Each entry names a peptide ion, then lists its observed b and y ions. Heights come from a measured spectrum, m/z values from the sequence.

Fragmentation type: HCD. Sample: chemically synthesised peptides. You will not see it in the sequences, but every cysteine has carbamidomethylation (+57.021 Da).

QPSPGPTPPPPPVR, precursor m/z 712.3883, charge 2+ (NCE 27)
```
175.119 4 "y1"
226.119 7 "b2"
313.151 7 "b3"
371.240 3 "y3"
380.229 20 "y7^2+"
468.293 10 "y4"
479.279 5 "y9^2+"
507.790 2 "y10^2+"
556.317 47 "y11^2+"
565.346 12 "y5"
599.833 30 "y12^2+"
662.398 18 "y6"
665.325 2 "b7"
759.451 100 "y7"
860.499 3 "y8"
957.552 14 "y9"
1014.573 6 "y10"
1111.626 18 "y11"
1198.658 6 "y12"
```

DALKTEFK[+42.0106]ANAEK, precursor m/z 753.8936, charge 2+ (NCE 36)
```
147.113 32 "y1"
187.071 57 "b2"
276.155 19 "y2"
300.155 16 "b3"
347.193 29 "y3"
428.250 5 "b4"
461.235 44 "y4"
488.261 7 "b8^2+"
523.779 2 "b9^2+"
529.298 18 "b5"
532.273 50 "y5"
604.320 25 "y10^2+"
616.320 6 "b11^2+"
658.341 16 "b6"
660.862 5 "y11^2+"
696.380 1 "y12^2+"
702.378 31 "y6"
805.409 8 "b7"
849.446 41 "y7"
975.515 7 "b8"
978.489 38 "y8"
1046.552 7 "b9"
1079.537 100 "y9"
1207.632 32 "y10"
```

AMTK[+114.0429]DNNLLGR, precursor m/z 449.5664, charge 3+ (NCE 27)
```
175.119 10 "y1"
203.085 14 "b2"
229.658 2 "y4^2+"
232.140 35 "y2"
304.133 2 "b3"
345.224 100 "y3"
445.195 2 "b7^2+"
458.309 26 "y4"
522.283 13 "y8^2+"
546.270 1 "b4"
572.352 8 "y5"
572.807 37 "y9^2+"
638.327 4 "y10^2+"
661.297 2 "b5"
686.394 6 "y6"
775.340 3 "b6"
801.421 22 "y7"
889.383 9 "b7"
1043.559 1 "y8"
```

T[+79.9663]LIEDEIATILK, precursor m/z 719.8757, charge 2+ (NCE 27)
```
147.113 10 "y1"
260.197 11 "y2"
295.105 6 "b2"
373.281 6 "y3"
408.189 17 "b3"
474.329 17 "y4"
516.285 4 "y9^2+"
545.366 21 "y5"
572.827 12 "y10^2+"
658.450 12 "y6"
787.492 13 "y7"
902.519 36 "y8"
1031.562 100 "y9"
1144.646 42 "y10"
1179.554 2 "b10"
1257.730 19 "y11"
```

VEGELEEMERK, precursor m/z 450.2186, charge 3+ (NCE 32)
```
147.113 41 "y1"
229.118 36 "b2"
282.152 6 "y4^2+"
303.214 26 "y2"
346.673 5 "y5^2+"
411.195 23 "y6^2+"
415.182 4 "b4"
432.257 25 "y3"
467.737 53 "y7^2+"
532.258 10 "y8^2+"
560.769 72 "y9^2+"
563.297 55 "y4"
625.290 32 "y10^2+"
692.340 100 "y5"
786.352 4 "b7"
821.382 98 "y6"
934.466 47 "y7"
1063.509 4 "y8"
1120.530 3 "y9"
```

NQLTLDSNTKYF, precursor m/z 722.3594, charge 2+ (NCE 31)
```
166.086 7 "y1"
243.109 100 "b2"
329.150 18 "y2"
356.193 34 "b3"
457.245 23 "y3"
558.292 7 "y4"
570.325 1 "b5"
672.335 3 "y5"
685.352 2 "b6"
759.367 11 "y6"
874.394 13 "y7"
987.478 16 "y8"
1088.526 27 "y9"
1115.569 1 "b10"
1201.610 24 "y10"
```

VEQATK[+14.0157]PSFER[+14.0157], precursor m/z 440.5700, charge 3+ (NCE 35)
```
189.135 23 "y1"
229.118 13 "b2"
318.177 2 "y2"
396.224 14 "y6^2+"
446.748 10 "y7^2+"
465.246 2 "y3"
482.267 26 "y8^2+"
546.296 21 "y9^2+"
552.278 9 "y4"
610.817 17 "y10^2+"
649.330 100 "y5"
791.441 9 "y6"
892.489 12 "y7"
963.526 6 "y8"
```

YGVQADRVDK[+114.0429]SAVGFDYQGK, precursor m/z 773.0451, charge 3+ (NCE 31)
```
147.113 9 "y1"
204.134 22 "y2"
221.092 53 "b2"
320.160 17 "b3"
332.193 23 "y3"
448.219 9 "b4"
495.256 28 "y4"
610.283 19 "y5"
667.328 7 "b11^2+"
702.847 6 "b12^2+"
757.352 20 "y6"
790.384 10 "b7"
814.373 100 "y7"
889.453 11 "b8"
899.940 14 "y15^2+"
913.441 58 "y8"
935.458 41 "y16^2+"
984.479 23 "y9"
999.487 46 "y17^2+"
1004.480 23 "b9"
1049.022 13 "y18^2+"
1071.510 27 "y10"
1077.532 22 "y19^2+"
1246.617 7 "b10"
1503.755 8 "b13"
```

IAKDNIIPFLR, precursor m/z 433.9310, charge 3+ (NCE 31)
```
175.119 9 "y1"
185.128 1 "b2"
266.666 10 "y4^2+"
288.203 3 "y2"
428.250 3 "b4"
435.271 6 "y3"
532.324 100 "y4"
542.293 15 "b5"
645.408 2 "y5"
655.377 27 "b6"
```

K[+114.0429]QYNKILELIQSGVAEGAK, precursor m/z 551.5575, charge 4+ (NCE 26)
```
147.113 3 "y1"
238.129 1 "y5^2+"
275.171 5 "y3"
287.663 3 "y6^2+"
316.174 3 "y7^2+"
359.690 5 "y8^2+"
371.204 5 "b2"
404.214 5 "y4"
423.719 8 "y9^2+"
445.248 3 "b6^2+"
475.251 34 "y5"
495.952 2 "b11^3+"
501.790 7 "b7^2+"
524.963 3 "b12^3+"
534.267 3 "b3"
566.311 36 "b8^2+"
574.320 12 "y6"
622.854 100 "b9^2+"
631.341 35 "y7"
648.310 3 "b4"
679.396 33 "b10^2+"
686.372 2 "b18^3+"
718.373 56 "y8"
743.425 8 "b11^2+"
776.405 4 "b5"
786.941 2 "b12^2+"
815.452 8 "b13^2+"
846.432 14 "y9"
889.489 2 "b6"
1002.573 2 "b7"
1131.616 2 "b8"
1244.700 3 "b9"
```

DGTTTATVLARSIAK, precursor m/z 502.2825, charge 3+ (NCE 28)
```
147.113 13 "y1"
173.056 13 "b2"
218.150 7 "y2"
274.103 15 "b3"
323.206 1 "y6^2+"
379.748 3 "y7^2+"
418.266 2 "y4"
429.282 5 "y8^2+"
479.806 23 "y9^2+"
515.324 53 "y10^2+"
565.848 93 "y11^2+"
574.367 2 "y5"
616.372 100 "y12^2+"
645.404 7 "y6"
666.896 26 "y13^2+"
695.407 6 "y14^2+"
758.488 8 "y7"
857.557 4 "y8"
958.604 4 "y9"
1029.641 2 "y10"
```